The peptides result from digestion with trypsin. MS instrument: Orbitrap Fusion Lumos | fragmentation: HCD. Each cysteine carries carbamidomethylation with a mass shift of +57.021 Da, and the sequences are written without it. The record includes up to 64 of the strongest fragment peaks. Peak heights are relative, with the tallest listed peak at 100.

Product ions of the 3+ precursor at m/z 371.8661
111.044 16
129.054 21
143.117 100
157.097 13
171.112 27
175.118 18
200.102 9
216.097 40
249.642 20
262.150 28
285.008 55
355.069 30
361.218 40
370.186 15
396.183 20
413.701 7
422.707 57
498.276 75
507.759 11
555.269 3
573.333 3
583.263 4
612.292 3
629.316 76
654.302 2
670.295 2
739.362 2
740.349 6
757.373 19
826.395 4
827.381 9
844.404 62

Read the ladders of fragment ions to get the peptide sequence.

The neutral mass is 1112.576 Da for the 3+ precursor at m/z 371.8661.

y series | from C-terminus | start H2O + H+ (19.018):
y1 175.118: +156.100 = R
y2 262.150: +87.032 = S
y3 361.218: +99.068 = V
y4 498.276: +137.058 = H
y5 629.316: +131.040 = M
y6 757.373: +128.057 = Q
y7 844.404: +87.031 = S
Taking the last y ion from MH+ leaves 269.18 = possibly L/I + R (order not shown)

These singly charged ions give only part of the sequence: [gap 269.18]SQMHVSR.

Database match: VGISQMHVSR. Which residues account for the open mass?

Gap 269.18 -> VGI (269.174)
The peptide's calculated mass is 1112.576 Da.

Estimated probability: 99%
Peak assignments: 143.12 [int GI-CO], 157.10 [b2], 171.11 [int GI], 175.12 [y1], 216.10 [int SQ], 249.64 [y4(2+)], 262.15 [y2], 361.22 [y3], 370.19 [y6-H2O(2+)], 413.70 [y7-H2O(2+)], 422.71 [y7(2+)], 498.28 [y4], 507.76 [y9(2+)], 612.29 [y5-NH3], 629.32 [y5], 739.36 [y6-H2O], 740.35 [y6-NH3], 757.37 [y6], 826.40 [y7-H2O], 827.38 [y7-NH3], 844.40 [y7]